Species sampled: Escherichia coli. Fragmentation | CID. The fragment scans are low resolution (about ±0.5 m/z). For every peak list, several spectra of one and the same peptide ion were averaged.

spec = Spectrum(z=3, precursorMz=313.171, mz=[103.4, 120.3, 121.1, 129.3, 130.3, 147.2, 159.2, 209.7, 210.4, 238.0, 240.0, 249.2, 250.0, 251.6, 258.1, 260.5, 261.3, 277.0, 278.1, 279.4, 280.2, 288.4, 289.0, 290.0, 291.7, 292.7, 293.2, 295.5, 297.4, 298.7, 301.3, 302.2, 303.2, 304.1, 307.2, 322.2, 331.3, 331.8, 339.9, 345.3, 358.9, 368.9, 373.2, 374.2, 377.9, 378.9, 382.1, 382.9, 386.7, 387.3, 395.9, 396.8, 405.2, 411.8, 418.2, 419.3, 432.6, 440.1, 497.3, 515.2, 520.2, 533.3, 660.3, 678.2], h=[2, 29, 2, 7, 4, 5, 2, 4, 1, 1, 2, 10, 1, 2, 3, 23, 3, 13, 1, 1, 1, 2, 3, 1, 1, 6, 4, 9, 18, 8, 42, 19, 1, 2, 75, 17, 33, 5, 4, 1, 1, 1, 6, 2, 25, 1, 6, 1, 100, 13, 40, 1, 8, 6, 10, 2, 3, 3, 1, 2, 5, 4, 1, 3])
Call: FEKDTGIK (99%)
Modifications: none
Elemental formula: C42H68N10O14
Calculated mass: 936.4916 Da
Share of listed intensity explained: 41%
Protein's organism: Escherichia coli
Order taken from the database: T5-G6
Explained peaks: y1 (147.2), y4 (418.2), y4++ (209.7), y5 (533.3), y6++ (331.3), y7++ (395.9), b2 (277.0), b3 (405.2), b4 (520.2), b4++ (260.5), b6 (678.2), b6++ (339.9), y6-H2O++ (322.2), a2 (249.2), p-H2O+++ (307.2), y4 iso1 (419.3)